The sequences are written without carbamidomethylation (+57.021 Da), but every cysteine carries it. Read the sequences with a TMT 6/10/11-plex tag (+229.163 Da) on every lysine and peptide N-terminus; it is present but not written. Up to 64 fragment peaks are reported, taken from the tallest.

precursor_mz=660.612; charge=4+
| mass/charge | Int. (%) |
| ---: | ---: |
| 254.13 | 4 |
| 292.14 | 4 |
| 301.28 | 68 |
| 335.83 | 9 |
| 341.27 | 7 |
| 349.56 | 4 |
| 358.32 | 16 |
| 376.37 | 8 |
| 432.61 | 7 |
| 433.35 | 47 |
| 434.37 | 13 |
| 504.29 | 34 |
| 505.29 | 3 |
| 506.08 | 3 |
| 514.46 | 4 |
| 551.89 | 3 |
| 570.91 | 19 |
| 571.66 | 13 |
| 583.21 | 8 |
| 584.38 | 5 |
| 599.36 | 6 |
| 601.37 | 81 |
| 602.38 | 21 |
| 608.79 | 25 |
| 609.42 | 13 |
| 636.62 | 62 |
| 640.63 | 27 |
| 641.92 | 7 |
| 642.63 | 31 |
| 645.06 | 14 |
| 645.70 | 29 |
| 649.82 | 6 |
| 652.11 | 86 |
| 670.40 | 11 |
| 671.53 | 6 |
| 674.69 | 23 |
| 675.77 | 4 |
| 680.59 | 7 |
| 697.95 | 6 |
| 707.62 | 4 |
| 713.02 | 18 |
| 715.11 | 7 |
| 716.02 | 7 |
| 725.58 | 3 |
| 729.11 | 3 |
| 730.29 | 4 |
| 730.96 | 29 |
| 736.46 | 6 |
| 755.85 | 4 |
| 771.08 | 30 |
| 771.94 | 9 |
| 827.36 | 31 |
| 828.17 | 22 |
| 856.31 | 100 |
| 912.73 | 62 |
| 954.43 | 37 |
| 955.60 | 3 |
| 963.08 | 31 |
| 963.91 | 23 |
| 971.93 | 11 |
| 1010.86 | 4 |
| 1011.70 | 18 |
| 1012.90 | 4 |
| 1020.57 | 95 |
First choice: DEGWLAEHM(+15.99)LILGITNPAGK (almost certain, 98%)
PTMs: oxidation on M9
Formula: C113[13C]8H193N27[15N]2O34S
Monoisotopic mass: 2638.4195 Da
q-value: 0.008
Species: Mus musculus
Precursor neutral mass: 2638.419 Da
Stretches of unproven order: D1-I11
Assigned peaks: y4 2+ 301.28, y5 2+ or y1-H2O 358.32, y1 376.37, y2 433.35, y2 iso1 434.37, y3 504.29, y3 iso1 505.29, y4 601.37, y4 iso1 602.38, b11 2+ 771.08, b12 2+ 827.36, b13 2+ 856.31, b14 2+ 912.73, b15 2+ 963.08

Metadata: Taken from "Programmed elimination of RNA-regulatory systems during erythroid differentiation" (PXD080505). Organisms in this study: Homo sapiens and Mus musculus. Recorded for this sample: material: sorted blood reticulocytes; method: TMT multiplexed, SPS-MS3 with FAIMS; fraction: BPRP fraction 12. Peptides were generated by digestion with trypsin. The method of fragmentation was CID. Low-resolution MS/MS; allow 0.5 m/z on fragment masses.